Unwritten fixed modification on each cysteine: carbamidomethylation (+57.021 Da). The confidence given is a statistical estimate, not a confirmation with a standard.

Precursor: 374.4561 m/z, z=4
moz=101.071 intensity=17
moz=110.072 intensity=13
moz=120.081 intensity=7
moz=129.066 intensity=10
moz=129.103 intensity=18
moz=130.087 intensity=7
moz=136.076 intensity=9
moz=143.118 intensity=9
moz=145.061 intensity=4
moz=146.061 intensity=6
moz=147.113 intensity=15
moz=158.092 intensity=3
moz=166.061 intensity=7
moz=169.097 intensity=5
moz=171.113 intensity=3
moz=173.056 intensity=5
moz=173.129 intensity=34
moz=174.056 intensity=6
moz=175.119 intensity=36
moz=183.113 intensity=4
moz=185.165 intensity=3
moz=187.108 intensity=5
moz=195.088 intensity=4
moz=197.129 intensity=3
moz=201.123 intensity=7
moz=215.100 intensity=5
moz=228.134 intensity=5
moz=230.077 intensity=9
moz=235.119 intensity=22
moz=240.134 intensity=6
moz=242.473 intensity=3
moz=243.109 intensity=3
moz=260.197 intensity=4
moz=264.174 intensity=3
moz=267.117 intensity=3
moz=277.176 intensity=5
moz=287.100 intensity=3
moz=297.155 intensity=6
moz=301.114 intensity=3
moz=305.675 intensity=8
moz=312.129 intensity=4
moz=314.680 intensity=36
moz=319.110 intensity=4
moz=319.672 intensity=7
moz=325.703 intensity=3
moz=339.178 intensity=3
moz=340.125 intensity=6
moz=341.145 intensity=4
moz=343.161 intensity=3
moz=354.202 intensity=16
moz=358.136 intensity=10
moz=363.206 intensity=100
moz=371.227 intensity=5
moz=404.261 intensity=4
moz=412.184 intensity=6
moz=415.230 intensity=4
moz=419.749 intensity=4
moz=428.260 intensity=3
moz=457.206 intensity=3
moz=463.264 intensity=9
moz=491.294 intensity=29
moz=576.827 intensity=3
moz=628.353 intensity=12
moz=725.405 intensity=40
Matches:
1. GAVDGGLSIPHSTKR - 0.99
Modified residues: none
Molecular formula: C63H107N21O21
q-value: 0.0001
From protein: Large ribosomal subunit protein uL18 (Rpl5, P47962)
Position in protein: 165-179
Organism: Mus musculus
Order taken from the database: G1-A2, T13-K14
Marked peaks:
moz=101.071 intensity=17 ann=a2
moz=110.072 intensity=13 ann=immonium H
moz=120.081 intensity=7 ann=?
moz=129.066 intensity=10 ann=b2
moz=129.103 intensity=18 ann=?
moz=130.087 intensity=7 ann=?
moz=136.076 intensity=9 ann=?
moz=143.118 intensity=9 ann=internal AV-28
moz=145.061 intensity=4 ann=internal DG-28
moz=146.061 intensity=6 ann=?
moz=147.113 intensity=15 ann=?
moz=158.092 intensity=3 ann=y1-17
moz=166.061 intensity=7 ann=?
moz=169.097 intensity=5 ann=?
moz=171.113 intensity=3 ann=internal AV
moz=173.056 intensity=5 ann=internal DG
moz=173.129 intensity=34 ann=internal LS-28
moz=174.056 intensity=6 ann=?
moz=175.119 intensity=36 ann=y1
moz=183.113 intensity=4 ann=internal LS-18
moz=185.165 intensity=3 ann=?
moz=187.108 intensity=5 ann=?
moz=195.088 intensity=4 ann=?
moz=197.129 intensity=3 ann=?
moz=201.123 intensity=7 ann=internal LS
moz=215.100 intensity=5 ann=?
moz=228.134 intensity=5 ann=b3
moz=230.077 intensity=9 ann=internal DGG
moz=235.119 intensity=22 ann=internal PH
moz=240.134 intensity=6 ann=?
moz=242.473 intensity=3 ann=y6^3+
moz=243.109 intensity=3 ann=?
moz=260.197 intensity=4 ann=?
moz=264.174 intensity=3 ann=?
moz=267.117 intensity=3 ann=?
moz=277.176 intensity=5 ann=?
moz=287.100 intensity=3 ann=?
moz=297.155 intensity=6 ann=?
moz=301.114 intensity=3 ann=?
moz=305.675 intensity=8 ann=y5-18^2+
moz=312.129 intensity=4 ann=?
moz=314.680 intensity=36 ann=y5^2+
moz=319.110 intensity=4 ann=?
moz=319.672 intensity=7 ann=?
moz=325.703 intensity=3 ann=?
moz=339.178 intensity=3 ann=?
moz=340.125 intensity=6 ann=?
moz=341.145 intensity=4 ann=?
moz=343.161 intensity=3 ann=b4
moz=354.202 intensity=16 ann=y6-18^2+
moz=358.136 intensity=10 ann=?
moz=363.206 intensity=100 ann=y6^2+
moz=371.227 intensity=5 ann=internal GLSI
moz=404.261 intensity=4 ann=y3
moz=412.184 intensity=6 ann=?
moz=415.230 intensity=4 ann=?
moz=419.749 intensity=4 ann=y7^2+
moz=428.260 intensity=3 ann=?
moz=457.206 intensity=3 ann=b6
moz=463.264 intensity=9 ann=y8^2+
moz=491.294 intensity=29 ann=y4
moz=576.827 intensity=3 ann=y11^2+
moz=628.353 intensity=12 ann=y5
moz=725.405 intensity=40 ann=y6

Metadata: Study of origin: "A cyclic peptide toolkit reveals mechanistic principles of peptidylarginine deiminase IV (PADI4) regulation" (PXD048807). Material from Mus musculus was analysed. Conditions of this sample: strain: E14 mouse embryonic stem cells; material: cell lysate; genotype: stable expression of human PADI4; extract: cyclic peptide pull-down. Proteins were subjected to digestion with trypsin. Fragment spectra were generated by HCD and measured on Q Exactive.